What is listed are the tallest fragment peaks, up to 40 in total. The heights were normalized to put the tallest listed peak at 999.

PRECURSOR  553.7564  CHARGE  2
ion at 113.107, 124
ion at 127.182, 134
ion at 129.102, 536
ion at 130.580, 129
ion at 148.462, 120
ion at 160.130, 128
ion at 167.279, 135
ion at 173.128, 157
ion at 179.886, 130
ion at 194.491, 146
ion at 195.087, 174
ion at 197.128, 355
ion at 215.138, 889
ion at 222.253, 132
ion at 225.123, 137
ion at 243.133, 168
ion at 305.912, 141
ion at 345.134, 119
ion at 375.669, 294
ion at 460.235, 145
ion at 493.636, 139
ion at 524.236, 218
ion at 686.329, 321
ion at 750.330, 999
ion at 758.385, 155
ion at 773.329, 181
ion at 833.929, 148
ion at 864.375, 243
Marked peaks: 524.236 [y(4)+]; 750.330 [y(6)+ +PE]; 375.669 [y(6)++]; 864.375 [y(7)+ +N]; 243.133 [b(2)+ +EI]; 129.102 [y(1)-H2O+]; 460.235 [y(4)-CH4SO+]; 686.329 [y(6)-CH4SO+]; 225.123 [b(2)-H2O+]; 215.138 [a(2)+]
Best hit: EINPETM(ox)EK [fairly confident, 90%]
Modified residues: oxidation on M7 | Elemental formula: C45H75N11O19S | Theoretical neutral mass: 1105.4961 Da | Precursor mass error: +1.9 ppm | Share of listed intensity explained: 59% | Bond coverage: 3 of 8 | Protein match: Iron-containing alcohol dehydrogenase (GXM18_03900, A0ABX6J7A6) | Measured neutral mass: 1105.498 Da

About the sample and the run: In terms of species, the sample is from Blautia producta ATCC 27340 = DSM 2950. Cells were lysed by freeze-thaw in guanidine buffer. Large proteins were depleted by ACN precipitation with NaCl/TFA (acidic) or TEAB (basic). Samples were trypsin-digested for bottom-up C18 nanoLC-MS/MS (Q Exactive Plus, DDA HCD) or run intact by top-down C4 LC-FAIMS-MS/MS (Orbitrap Fusion Lumos). Conditions of this sample: strain: DSM 2950; genome: CP039126; material: cells; time: exponential phase; medium: YCFA; extract: low-molecular-weight fraction, basic depletion (ACN/TEAB). Peptides were produced with trypsin as the protease. For these spectra the fragmentation method was HCD.